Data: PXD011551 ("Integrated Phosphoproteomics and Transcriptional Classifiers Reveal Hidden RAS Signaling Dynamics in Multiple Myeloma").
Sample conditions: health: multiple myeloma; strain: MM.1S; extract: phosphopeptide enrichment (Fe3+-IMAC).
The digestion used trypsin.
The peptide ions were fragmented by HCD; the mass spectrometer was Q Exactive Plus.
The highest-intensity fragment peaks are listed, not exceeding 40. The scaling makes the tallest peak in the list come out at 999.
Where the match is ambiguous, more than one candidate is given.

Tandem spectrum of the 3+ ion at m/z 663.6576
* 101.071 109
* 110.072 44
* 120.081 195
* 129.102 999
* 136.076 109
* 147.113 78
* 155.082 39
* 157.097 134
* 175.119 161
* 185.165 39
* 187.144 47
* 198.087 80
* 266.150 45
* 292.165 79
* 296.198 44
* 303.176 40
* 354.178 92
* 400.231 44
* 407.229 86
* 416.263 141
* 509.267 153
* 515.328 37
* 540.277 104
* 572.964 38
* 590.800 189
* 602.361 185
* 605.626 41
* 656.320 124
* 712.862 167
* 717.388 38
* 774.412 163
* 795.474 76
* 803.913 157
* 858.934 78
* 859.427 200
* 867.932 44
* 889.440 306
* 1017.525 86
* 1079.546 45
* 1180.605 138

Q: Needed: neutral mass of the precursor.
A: By the relation M = (m/z − 1.00728) × 3, M is 1987.951 Da.

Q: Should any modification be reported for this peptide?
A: Yes, it is modified: phosphorylation on S4.

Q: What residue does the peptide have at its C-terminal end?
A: R, that is, arginine.

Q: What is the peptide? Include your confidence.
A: {"GVQS[Phospho]LLMYKDGDSVLQR": 0.99}

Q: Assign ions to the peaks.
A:
- 129.102: a2
- 889.440: y8
- 590.800: y10++
- 602.361: y5
- 712.862: y12++
- 774.412: y7
- 175.119: y1
- 803.913: y14-H3PO4++
- 509.267: y9++
- 416.263: y3
- 1180.605: y10
- 157.097: b2
- 656.320: y11++
- 101.071: immonium Q
- 136.076: immonium Y
- 354.178: b4-H3PO4
- 1017.525: y9
- 292.165: internal YK
- 858.934: b16-H3PO4++
- 303.176: y2
- 717.388: y6
- 515.328: y4

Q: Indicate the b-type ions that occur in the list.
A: b2.